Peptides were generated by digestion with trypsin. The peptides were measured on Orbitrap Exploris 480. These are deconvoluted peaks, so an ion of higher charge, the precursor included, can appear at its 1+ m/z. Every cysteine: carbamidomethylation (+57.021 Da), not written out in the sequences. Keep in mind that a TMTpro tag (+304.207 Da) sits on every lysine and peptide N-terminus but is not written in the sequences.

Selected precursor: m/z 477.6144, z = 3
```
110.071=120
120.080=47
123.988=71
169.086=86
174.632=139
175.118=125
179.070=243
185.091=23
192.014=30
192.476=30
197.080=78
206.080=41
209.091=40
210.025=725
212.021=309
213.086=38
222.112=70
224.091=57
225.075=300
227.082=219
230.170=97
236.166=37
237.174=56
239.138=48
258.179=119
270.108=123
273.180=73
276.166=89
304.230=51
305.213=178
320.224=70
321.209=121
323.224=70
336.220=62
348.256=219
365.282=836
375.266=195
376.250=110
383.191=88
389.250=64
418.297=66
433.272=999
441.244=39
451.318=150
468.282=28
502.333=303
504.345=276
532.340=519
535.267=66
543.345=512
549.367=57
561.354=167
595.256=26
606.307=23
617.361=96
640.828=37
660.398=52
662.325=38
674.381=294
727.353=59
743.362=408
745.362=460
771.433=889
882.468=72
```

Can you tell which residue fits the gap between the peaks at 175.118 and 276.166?
A residue mass of 101.048, that of threonine (T), matches the observed gap of 101.048.

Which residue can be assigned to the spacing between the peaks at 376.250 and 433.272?
The gap equals 57.022 and corresponds to glycine (G), which has a residue mass of 57.021.

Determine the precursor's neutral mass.
With 1.00728 as the proton mass, (m/z − 1.00728) × 3 = 1429.821 Da.

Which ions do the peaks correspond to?
175.118 y1 +R, 276.166 y2 +T, 389.250 y3 +I, 502.333 y4 +L, 617.361 y5 +D, 674.381 y6 +G, 771.433 y7 +P, 376.250 b1 +A, 433.272 b2 +G, 532.340 b3 +V, 660.398 b4 +Q, 882.468 y8-NH3, 441.244 y8-H2O++, 348.256 a1, 504.345 a3, 270.108 int PGD, 383.191 int PGDL, 305.213 tag ion

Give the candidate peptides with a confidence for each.
AGVQPGDLITR
ID confidence: confident, 99%